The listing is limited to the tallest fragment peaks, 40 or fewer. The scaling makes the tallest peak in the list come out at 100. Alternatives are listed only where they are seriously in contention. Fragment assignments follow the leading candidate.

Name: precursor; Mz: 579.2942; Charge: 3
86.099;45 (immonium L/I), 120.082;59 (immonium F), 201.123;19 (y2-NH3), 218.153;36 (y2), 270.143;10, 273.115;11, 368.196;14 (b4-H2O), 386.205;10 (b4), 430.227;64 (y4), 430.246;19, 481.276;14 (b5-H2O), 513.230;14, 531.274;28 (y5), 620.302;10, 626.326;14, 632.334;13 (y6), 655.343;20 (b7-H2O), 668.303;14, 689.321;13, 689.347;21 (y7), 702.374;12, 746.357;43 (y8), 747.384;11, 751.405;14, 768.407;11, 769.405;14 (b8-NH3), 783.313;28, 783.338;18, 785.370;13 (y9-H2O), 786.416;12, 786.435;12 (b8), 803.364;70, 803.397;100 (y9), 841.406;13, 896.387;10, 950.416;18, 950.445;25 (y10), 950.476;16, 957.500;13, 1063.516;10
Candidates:
1. LGNTISSLFGGGTTPDAK 99%
PTMs: none | Calculated mass: 1734.8788 Da | Intensity explained: 60% | Bonds covered: 9 of 17 | Protein match: Hypoxia up-regulated protein 1 (HYOU1, Q9Y4L1) | Protein positions: 577-594 | Species: Homo sapiens | Precursor neutral mass: 1734.861 Da | Order taken from the database: L1-T4, I5-L8, P15-D16, A17-K18

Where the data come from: The analysed material came from Homo sapiens. Sample conditions: strain: 201B7 induced pluripotent stem cell line (passage 32); material: cell lysate tryptic digest. Digestion was done with trypsin. The mass spectrometer used for acquisition was TripleTOF 5600.